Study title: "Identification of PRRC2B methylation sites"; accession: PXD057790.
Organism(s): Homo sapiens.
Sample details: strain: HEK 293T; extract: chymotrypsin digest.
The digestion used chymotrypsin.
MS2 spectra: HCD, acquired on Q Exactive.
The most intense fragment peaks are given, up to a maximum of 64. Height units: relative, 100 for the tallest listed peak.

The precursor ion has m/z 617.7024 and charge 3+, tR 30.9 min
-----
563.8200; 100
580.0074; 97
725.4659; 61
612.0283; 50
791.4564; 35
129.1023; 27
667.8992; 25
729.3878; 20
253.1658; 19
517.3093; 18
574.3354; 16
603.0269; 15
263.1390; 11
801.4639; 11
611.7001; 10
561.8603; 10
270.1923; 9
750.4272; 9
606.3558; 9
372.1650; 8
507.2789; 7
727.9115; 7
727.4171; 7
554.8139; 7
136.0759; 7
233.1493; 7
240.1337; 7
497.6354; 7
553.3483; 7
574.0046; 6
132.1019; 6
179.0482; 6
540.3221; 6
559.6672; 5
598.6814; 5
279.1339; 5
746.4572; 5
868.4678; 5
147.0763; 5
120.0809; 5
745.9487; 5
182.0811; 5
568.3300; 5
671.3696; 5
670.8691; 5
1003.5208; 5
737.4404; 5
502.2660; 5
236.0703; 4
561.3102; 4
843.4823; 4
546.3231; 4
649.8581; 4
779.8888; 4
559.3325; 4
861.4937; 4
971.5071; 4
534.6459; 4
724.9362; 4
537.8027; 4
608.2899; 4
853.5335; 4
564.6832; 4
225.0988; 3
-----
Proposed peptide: IRKIVDQIRPDRQTL
Conf.: 99%
Other possibilities: none in contention
Formula: C80H143N27O23
Monoisotopic mass: 1850.0850 Da
Error: +0.2 ppm
Intensity explained: 67%
Cleavages seen: 10 of 14
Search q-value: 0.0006
Neutral mass: 1850.085 Da
Residues the ladder does not order: K3-I4, V5-D6, I8-R9, P10-D11
Assigned peaks: y1 +L at 132.1019; y2 +T at 233.1493; y4 +RQ at 517.3093; y6 +PD at 729.3878; y9++ +QIR at 563.8200; y11++ +VD at 670.8691; y13++ +KI at 791.4564; y14+++ +R at 580.0074; b2 +IR at 270.1923; b6 at 725.4659; b7 +Q at 853.5335; b9++ +IR at 561.8603; b11++ +PD at 667.8992; b12++ +R at 745.9487; y7-NH3 at 868.4678; y9-H2O++ at 554.8139; b2-NH3 at 253.1658; b9-NH3++ at 553.3483; b12-NH3++ at 737.4404; b13-NH3++ at 801.4639; precursor-H2O+++ at 611.7001; precursor-NH3+++ at 612.0283; y11++ isotope at 671.3696; b12++ isotope at 746.4572